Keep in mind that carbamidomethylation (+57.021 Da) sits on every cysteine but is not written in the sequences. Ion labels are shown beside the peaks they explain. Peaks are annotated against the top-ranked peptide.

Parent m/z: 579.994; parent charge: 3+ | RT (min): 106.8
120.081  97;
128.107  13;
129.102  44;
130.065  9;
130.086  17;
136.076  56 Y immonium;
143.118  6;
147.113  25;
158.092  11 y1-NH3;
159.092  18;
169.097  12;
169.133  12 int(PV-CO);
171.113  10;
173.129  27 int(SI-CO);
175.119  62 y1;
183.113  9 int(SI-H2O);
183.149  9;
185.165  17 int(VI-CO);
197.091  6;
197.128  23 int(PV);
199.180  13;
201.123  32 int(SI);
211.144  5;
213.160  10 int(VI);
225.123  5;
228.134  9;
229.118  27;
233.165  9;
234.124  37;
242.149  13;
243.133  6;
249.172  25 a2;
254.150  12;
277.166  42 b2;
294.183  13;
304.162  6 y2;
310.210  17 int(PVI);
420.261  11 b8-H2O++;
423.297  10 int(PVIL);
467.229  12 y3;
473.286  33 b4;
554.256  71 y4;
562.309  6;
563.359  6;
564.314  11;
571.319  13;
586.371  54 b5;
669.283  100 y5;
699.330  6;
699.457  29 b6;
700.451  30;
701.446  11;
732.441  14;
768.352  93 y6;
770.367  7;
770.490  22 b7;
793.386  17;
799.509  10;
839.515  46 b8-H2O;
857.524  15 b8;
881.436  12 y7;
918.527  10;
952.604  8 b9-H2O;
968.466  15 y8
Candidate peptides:
1) (+26.02)-LHPVILASIVDSYER: 0.85
Matched intensity: 61%
Backbone bonds with an ion: 12 of 14
Protein's organism: Homo sapiens
Precursor neutral mass: 1736.960 Da
Residues the ladder does not order: L1-H2, P3-V4

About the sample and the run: The sample derives from Homo sapiens. Digestion protease: trypsin. Instrument: Q Exactive Plus, HCD.